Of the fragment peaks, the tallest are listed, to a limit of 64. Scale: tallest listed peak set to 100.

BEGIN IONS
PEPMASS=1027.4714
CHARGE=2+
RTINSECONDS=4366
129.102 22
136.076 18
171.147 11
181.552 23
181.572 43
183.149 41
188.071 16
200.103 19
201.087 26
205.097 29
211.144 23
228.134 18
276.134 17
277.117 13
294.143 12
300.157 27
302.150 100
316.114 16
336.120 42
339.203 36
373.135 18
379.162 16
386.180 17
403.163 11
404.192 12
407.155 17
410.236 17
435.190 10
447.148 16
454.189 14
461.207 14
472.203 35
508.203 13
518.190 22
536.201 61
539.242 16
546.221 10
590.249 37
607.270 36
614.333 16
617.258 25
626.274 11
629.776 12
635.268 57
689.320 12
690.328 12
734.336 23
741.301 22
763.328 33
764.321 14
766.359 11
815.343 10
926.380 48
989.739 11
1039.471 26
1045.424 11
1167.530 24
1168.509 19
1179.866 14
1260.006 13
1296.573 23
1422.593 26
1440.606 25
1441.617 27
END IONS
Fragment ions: 205.10 -> y1 +W | 276.13 -> y2 +A | 404.19 -> y3 +Q | 614.33 -> y5 +PI | 539.24 -> b5 | 626.27 -> b6 +S | 741.30 -> b7 +D | 926.38 -> b9 +GQ | 1039.47 -> b10 +L | 1167.53 -> b11 +Q | 1296.57 -> b12 +E | 1440.61 -> b14 +GS | 1422.59 -> b14-H2O | 339.20 -> PIQ internal | 1441.62 -> b14 iso1
Interpretation: LC[Carbamidomethyl]GAHSDGQLQEGSPIQAW [0.99]
Mods: carbamidomethylation on C2
Calculated monoisotopic mass: 2052.9323 Da
Matched intensity: 24%
Bond coverage: 11 of 18
Source protein: Polymeric immunoglobulin receptor (PIGR, P01833)
Position in protein: 324-342
Precursor neutral mass: 2052.928 Da
Order taken from the database: L1-H5, G8-Q9, G13-S14, P15-I16

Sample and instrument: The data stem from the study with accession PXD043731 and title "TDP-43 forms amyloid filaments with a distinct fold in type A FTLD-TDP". The sample is from Homo sapiens. The protease here was chymotrypsin. Spectra from Orbitrap Eclipse, fragmentation method HCD.